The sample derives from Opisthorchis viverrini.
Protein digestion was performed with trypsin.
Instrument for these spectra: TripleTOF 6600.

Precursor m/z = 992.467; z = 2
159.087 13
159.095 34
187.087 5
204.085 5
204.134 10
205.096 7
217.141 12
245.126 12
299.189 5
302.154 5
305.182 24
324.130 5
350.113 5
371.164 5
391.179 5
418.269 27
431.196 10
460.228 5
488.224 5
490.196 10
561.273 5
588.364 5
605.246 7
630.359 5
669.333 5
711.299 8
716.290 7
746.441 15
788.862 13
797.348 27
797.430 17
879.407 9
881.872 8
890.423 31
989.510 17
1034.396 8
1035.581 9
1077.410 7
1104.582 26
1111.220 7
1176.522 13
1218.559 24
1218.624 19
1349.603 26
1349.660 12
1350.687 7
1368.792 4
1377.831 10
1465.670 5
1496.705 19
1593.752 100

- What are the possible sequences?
  GFWPFMNDQDGTAVLTGK (99%)

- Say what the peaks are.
  y2 at 204.134, y3 at 305.182, y4 at 418.269, y6 at 588.364, y8 at 746.441, y10 at 989.510, y13 at 1349.660, y14 at 1496.705, y15 at 1593.752, y16 2+ at 890.423, b2 at 205.096, b3 at 391.179, b4 at 488.224, y15-NH3 2+ at 788.862, b2-H2O at 187.087

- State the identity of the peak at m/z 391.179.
  The ion observed at m/z 391.179 is b3. It represents the first 3 residues (GFW), charge 1+.

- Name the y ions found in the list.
  y2, y3, y4, y6, y8, y10, y13, y14, y15 and y16.

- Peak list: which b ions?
  b2, b3 and b4.